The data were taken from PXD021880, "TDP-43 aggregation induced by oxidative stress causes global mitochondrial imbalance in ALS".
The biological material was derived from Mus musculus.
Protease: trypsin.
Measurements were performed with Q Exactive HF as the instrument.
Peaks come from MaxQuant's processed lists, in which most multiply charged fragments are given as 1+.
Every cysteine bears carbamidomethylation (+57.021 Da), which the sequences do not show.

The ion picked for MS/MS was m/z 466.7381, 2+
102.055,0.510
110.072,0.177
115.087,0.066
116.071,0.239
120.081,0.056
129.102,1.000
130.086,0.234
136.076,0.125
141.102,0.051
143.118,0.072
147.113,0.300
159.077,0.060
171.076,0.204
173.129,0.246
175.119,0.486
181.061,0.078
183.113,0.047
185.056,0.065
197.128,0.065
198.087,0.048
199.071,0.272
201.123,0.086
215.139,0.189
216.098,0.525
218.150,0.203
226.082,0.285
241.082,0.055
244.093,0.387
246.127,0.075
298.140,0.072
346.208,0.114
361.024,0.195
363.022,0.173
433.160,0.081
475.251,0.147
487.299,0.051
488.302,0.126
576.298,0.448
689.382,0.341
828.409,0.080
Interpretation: NELTEQAK
Estimated probability: 0.99
Also possible: none
Modifications: none
Elemental formula: C38H65N11O16
Precursor error: +0.6 ppm
Share of listed intensity explained: 57%
Bond coverage: 6 of 7
Precursor neutral mass: 931.462 Da
Order not shown by the fragments: N1-E2
Identified fragments:
- 147.11: y1
- 218.15: y2
- 346.21: y3
- 475.25: y4
- 576.30: y5
- 689.38: y6
- 244.09: b2
- 129.10: y1-H2O
- 130.09: y1-NH3
- 201.12: y2-NH3
- 226.08: b2-H2O
- 216.10: a2
- 102.06: immonium E